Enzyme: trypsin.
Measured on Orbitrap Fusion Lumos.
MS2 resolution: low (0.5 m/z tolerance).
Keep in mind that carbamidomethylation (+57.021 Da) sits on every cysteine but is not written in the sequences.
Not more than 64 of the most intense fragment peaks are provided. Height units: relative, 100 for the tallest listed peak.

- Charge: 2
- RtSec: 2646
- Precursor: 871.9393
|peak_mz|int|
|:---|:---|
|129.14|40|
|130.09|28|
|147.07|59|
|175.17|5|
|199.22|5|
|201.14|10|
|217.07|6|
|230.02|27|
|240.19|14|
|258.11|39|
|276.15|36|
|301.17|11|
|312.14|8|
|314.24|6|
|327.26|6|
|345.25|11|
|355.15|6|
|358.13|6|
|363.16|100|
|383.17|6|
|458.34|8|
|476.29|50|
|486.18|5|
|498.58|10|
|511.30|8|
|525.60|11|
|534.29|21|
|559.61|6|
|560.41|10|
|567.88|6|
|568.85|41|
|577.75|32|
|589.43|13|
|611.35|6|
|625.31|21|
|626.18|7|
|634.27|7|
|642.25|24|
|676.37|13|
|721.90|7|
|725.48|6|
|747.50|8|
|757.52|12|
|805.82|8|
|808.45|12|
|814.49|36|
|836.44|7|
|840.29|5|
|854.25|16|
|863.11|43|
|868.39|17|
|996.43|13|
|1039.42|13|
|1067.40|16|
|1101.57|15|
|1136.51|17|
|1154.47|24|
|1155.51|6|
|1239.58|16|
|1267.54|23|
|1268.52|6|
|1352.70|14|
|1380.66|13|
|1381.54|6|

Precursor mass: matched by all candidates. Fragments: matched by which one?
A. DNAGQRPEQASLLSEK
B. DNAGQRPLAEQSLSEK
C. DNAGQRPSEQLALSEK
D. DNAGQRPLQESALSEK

Choice A, DNAGQRPEQASLLSEK.

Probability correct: 0.99
Peak labels: {"129.14": "y1-H2O", "147.07": "y1", "230.02": "b2", "258.11": "y2-H2O", "276.15": "y2", "301.17": "b3", "358.13": "b4", "363.16": "y3", "476.29": "y4", "486.18": "b5", "534.29": "b10++", "577.75": "b11++", "589.43": "y5", "625.31": "b6-NH3", "626.18": "b6-NH3 isotope", "634.27": "b12++", "642.25": "b6", "676.37": "y6", "721.90": "y13++", "747.50": "y7", "757.52": "y14++", "814.49": "y15++", "840.29": "a8", "863.11": "p-H2O++", "868.39": "b8", "996.43": "b9", "1039.42": "a10", "1067.40": "b10", "1101.57": "y10", "1136.51": "b11-H2O", "1154.47": "b11", "1155.51": "b11 isotope", "1239.58": "y11-H2O or a12", "1267.54": "b12", "1268.52": "b12 isotope", "1352.70": "a13", "1380.66": "b13", "1381.54": "b13 isotope"}